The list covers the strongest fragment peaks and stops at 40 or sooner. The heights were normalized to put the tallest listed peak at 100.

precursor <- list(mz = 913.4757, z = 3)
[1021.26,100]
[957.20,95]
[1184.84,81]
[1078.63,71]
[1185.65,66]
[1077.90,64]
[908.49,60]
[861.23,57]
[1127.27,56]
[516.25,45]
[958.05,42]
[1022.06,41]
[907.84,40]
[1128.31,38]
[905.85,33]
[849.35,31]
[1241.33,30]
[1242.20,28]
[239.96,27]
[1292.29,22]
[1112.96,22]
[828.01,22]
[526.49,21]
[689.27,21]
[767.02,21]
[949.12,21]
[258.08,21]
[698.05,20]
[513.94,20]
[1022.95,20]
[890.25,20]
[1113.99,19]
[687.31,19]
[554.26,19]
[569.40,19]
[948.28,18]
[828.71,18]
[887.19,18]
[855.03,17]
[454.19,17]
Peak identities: b_3 = 258.08; y_5 = 516.25; y_22(3+) = 828.01; y_15(2+) = 849.35; y_23(3+) = 861.23; b_16(2+) = 905.85; precursor-H2O(3+) = 907.84; y_17(2+) = 957.20; y_18(2+) = 1021.26; y_19(2+) = 1077.90; y_20(2+) = 1127.27; y_21(2+) = 1184.84; y_22(2+) = 1241.33
Interpretation: ASVLDVLKSEGYIRDYAVQDLGNGR (0.90)
Modifications: none
Calculated monoisotopic mass: 2737.4035 Da
Precursor error: +0.6 ppm
Share of listed intensity explained: 47%
Bonds covered: 10 of 24
Protein: Small ribosomal subunit protein uS8 (rpsH, A0A1S1PAI5)
Taxon: Methylorubrum extorquens
Observed mass: 2737.405 Da

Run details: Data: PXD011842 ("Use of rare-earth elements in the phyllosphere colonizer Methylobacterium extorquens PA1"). The sample analysed here came from Methylorubrum extorquens PA1. Sample details: strain: PA1; material: bacterial cells. The proteins had been digested by trypsin. Fragment spectra were generated by HCD and measured on Orbitrap Fusion. The fragment scans are low resolution (about ±0.5 m/z).